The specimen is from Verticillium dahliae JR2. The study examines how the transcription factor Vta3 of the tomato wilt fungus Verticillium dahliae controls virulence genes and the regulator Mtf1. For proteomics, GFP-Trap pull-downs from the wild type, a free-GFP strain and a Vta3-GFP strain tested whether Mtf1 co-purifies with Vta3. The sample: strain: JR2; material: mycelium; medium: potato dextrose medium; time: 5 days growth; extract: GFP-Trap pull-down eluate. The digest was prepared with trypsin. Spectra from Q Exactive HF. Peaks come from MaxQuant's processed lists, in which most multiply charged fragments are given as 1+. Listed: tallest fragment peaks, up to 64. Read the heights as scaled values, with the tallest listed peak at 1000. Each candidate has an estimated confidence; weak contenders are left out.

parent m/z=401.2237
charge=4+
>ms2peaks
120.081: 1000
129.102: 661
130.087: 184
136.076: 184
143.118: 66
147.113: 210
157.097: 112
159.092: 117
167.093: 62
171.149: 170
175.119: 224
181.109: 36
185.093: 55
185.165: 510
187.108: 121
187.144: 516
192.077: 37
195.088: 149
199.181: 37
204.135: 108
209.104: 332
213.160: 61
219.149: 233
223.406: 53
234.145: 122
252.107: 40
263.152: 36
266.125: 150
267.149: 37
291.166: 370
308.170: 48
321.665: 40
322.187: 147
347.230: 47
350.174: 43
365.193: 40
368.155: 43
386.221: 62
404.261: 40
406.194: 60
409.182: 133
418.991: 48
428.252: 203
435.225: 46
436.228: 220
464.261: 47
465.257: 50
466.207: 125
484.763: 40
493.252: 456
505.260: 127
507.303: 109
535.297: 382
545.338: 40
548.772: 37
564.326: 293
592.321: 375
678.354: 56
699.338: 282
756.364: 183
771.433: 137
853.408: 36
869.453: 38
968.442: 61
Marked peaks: [(147.113, "y(1)"), (204.135, "y(2)"), (291.166, "y(3)"), (406.194, "y(4)"), (505.260, "y(5)"), (699.338, "y(6)"), (350.174, "y(6)++"), (756.364, "y(7)"), (869.453, "y(8)"), (435.225, "y(8)++"), (484.763, "y(9)++"), (465.257, "y(13)+++"), (209.104, "b(2)"), (322.187, "b(3)"), (436.228, "b(4)"), (535.297, "b(5)"), (129.102, "y(1)-H2O"), (130.087, "y(1)-NH3"), (187.108, "y(2)-NH3"), (195.088, "y(4)-NH3++"), (181.109, "a(2)"), (507.303, "a(5)"), (365.193, "internal-HIN"), (409.182, "internal-H(cam)VD"), (464.261, "internal-HINV"), (466.207, "internal-GH(cam)VD")]
Peptide call: AHINVVVIGH(cam)VDSGK (0.75) / anything else (0.25)